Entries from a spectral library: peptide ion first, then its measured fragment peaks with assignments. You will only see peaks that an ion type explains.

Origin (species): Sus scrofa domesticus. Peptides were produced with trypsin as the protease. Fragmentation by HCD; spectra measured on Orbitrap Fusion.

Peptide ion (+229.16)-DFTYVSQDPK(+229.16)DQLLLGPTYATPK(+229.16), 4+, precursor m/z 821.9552
120.081	11	imm. F
136.075	15	imm. Y
171.112	6	int. LG
181.097	7	int. PT-H2O
199.107	5	int. PT
230.170	28	whole tag
237.167	11	y2++
238.118	6	int. GPT-H2O
256.129	5	int. GPT
345.197	6	b1
376.275	29	y1
473.328	100	y2
574.376	22	y3
593.313	11	b3
645.413	21	y4
698.403	7	int. QDPK(+229.16)
756.376	22	b4
808.476	8	y5
811.485	7	int. PK(+229.16)DQL
855.444	19	b5
877.953	12	b11++
878.454	14	b11++ isotope
924.569	5	int. PK(+229.16)DQLL
941.982	22	b12++
998.524	27	b13++
1055.065	21	b14++
1140.115	5	b16++
1185.560	18	b8
Confidence: almost certain

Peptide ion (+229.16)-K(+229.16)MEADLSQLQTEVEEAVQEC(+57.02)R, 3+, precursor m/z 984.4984
230.170	11	whole tag
318.122	7	y2-NH3
335.149	14	y2
424.259	14	b3++
517.292	100	b5++
573.834	24	b6++
587.428	7	b1
592.251	18	y4
608.344	18	b7-H2O++
617.350	36	b7++
672.373	24	b8-H2O++
672.875	24	b8-H2O++ isotope
681.378	55	b8++
681.880	58	b8++ isotope
691.320	9	y5
737.921	24	b9++
762.358	18	y6
801.950	24	b10++
891.398	18	y7
908.490	7	b12-NH3++
1020.443	24	y8
1033.572	16	b5
1119.511	14	y9
1233.688	10	b7
1248.550	12	y10
1349.591	12	y11
Confidence: almost certain

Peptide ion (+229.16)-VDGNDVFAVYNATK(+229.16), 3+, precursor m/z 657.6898
120.081	65	imm. F
136.076	27	imm. Y
191.118	4	int. FA-CO
219.113	4	int. FA
230.170	43	whole tag
278.113	5	int. YN
329.238	9	b1
376.275	57	y1
444.265	9	b2
477.323	42	y2
530.349	4	y3-H2O
548.360	27	y3
615.329	8	b4
645.376	6	y4-NH3
662.402	31	y4
730.355	100	b5
808.439	9	y5-NH3
825.465	26	y5
829.423	78	b6
924.532	4	y6
976.490	23	b7
1047.528	28	b8
1146.596	6	b9
Confidence: almost certain

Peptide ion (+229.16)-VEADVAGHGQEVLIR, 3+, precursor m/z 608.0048
110.071	77	imm. H
158.092	5	y1-NH3
167.092	13	int. GH-CO
175.119	29	y1
195.087	18	int. GH
230.170	12	whole tag
252.109	4	int. GHG
271.177	4	y2-NH3
288.203	5	y2
301.244	6	a1
315.130	7	int. GQE
329.239	10	b1
384.260	4	y3-NH3
401.287	8	y3
414.198	5	int. GQEV
458.281	14	b2
476.272	21	y8++
500.355	14	y4
529.318	11	b3
533.281	7	b9++
597.308	7	b10++
602.001	4	precursor-H2O+++
629.398	12	y5
644.345	100	b4
661.830	11	b11++
711.365	6	b12++
715.418	4	a5
743.413	37	b5
757.456	16	y6
797.451	9	y7-NH3
814.473	86	y7
871.471	51	b7
951.534	7	y8
1008.556	15	y9
1079.594	8	y10
Confidence: almost certain

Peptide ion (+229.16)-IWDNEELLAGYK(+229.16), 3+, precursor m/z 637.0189
102.055	19	imm. E
136.076	16	imm. Y
230.170	68	whole tag
315.260	9	a1
343.254	27	b1
376.276	94	y1
529.334	12	b2
539.339	28	y2
596.360	90	y3
633.356	16	y9++
644.360	32	b3
667.397	66	y4
758.402	30	b4
780.481	16	y5
859.450	11	a5
887.444	45	b5
988.492	13	a6
1016.487	100	b6
1129.571	24	b7
Confidence: almost certain